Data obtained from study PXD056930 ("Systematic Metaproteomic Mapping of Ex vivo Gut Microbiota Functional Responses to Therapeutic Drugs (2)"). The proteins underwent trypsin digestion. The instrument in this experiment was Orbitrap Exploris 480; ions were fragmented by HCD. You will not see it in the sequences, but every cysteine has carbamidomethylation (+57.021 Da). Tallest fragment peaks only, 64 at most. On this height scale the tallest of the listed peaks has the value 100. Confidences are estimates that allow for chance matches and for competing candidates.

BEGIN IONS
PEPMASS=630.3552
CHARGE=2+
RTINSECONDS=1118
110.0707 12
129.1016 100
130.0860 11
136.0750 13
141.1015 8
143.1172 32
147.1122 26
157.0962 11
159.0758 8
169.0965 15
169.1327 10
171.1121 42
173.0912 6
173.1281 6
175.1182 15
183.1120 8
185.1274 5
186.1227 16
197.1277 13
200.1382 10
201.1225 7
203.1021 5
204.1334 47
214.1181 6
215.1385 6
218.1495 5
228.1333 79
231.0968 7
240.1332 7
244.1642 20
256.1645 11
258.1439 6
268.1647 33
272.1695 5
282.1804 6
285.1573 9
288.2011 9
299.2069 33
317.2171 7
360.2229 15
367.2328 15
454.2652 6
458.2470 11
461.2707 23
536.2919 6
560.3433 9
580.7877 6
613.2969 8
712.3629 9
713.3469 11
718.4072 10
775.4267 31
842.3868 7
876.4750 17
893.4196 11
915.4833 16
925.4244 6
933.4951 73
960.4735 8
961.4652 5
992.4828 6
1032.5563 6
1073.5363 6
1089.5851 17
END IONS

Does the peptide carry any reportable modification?
Modifications to report: none.

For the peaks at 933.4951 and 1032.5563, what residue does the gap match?
The step is 99.0612; valine (V) has residue mass 99.0684 and matches it.

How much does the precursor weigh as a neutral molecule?
1258.696 Da, obtained as 2 × (m/z − 1.00728).

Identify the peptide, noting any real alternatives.
VAGVGTGGTVTGVGK [confident]

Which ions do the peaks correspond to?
[(129.1016, "y1-H2O"), (130.0860, "y1-NH3"), (143.1172, "a2"), (147.1122, "y1"), (157.0962, "int. GV"), (159.0758, "int. GT"), (171.1121, "b2"), (173.1281, "int. TV-CO"), (183.1120, "int. TV-H2O"), (186.1227, "y2-H2O"), (200.1382, "a3"), (201.1225, "int. TV"), (204.1334, "y2"), (214.1181, "int. GVG"), (228.1333, "b3"), (240.1332, "int. VGT-H2O"), (258.1439, "int. VGT"), (285.1573, "int. AGVG"), (360.2229, "y4"), (458.2470, "y11-H2O++"), (461.2707, "y5"), (536.2919, "y13-H2O++"), (560.3433, "y6"), (718.4072, "y8"), (775.4267, "y9"), (876.4750, "y10"), (915.4833, "y11-H2O"), (933.4951, "y11"), (1032.5563, "y12"), (1089.5851, "y13")]

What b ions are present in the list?
b2 and b3.

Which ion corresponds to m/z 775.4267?
The ion y9 accounts for m/z 775.4267: the last 9 residues (GGTVTGVGK), charge 1+.

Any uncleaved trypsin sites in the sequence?
There are none.